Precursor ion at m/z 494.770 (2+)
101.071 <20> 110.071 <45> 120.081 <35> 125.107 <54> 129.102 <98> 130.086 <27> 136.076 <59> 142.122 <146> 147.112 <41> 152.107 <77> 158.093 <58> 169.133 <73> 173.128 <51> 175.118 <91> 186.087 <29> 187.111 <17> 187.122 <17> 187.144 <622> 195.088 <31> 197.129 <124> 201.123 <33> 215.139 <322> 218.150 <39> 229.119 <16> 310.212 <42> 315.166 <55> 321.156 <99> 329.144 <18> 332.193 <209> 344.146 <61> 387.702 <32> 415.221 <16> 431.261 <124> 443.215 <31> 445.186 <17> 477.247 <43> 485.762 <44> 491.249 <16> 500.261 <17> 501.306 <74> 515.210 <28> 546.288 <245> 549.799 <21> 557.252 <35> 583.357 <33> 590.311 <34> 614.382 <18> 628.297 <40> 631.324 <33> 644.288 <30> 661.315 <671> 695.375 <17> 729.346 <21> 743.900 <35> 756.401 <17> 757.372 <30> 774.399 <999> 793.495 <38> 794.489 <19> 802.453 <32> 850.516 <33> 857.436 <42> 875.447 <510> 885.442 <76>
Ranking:
#1 LTLDDVNAK (high, 99%)
Mods: none
Elemental formula: C42H73N11O16
Monoisotopic mass: 987.5237 Da
Bonds covered: 8 of 8
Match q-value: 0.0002
From protein: Carboxyl-terminal protease (Amuc_1631, B2UM07)
Position in protein: 683-691
Organism: Akkermansia muciniphila
Order not fixed by the main ion series: none
Fragment assignments: y7 = 774.399; y6 = 661.315; a2 = 187.144; y8 = 875.447; b2 = 215.139; y5 = 546.288; y3 = 332.193; b2-H2O = 197.129; y4 = 431.261; y1-H2O = 129.102; LDD internal = 344.146; NA-CO internal = 158.093; y3-NH3 = 315.166; prec-H2O 2+ = 485.762; b3-H2O = 310.212; y8-H2O = 857.436; y1 = 147.112; y2 = 218.150; y2-NH3 = 201.123; y7 2+ = 387.702; LDDV internal = 443.215; y7-NH3 = 757.372; y6-NH3 = 644.288; NA internal = 186.087; y1-NH3 = 130.086; DVN internal = 329.144; LD internal = 229.119

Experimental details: Biological source: Akkermansia muciniphila ATCC BAA-835. Sample conditions: strain: MucT (ATCC BAA-835); material: cells; medium: basal medium; treatment: vehicle control; time: 12 h. Cleavage enzyme: trypsin. Acquisition: HCD on Orbitrap Exploris 480.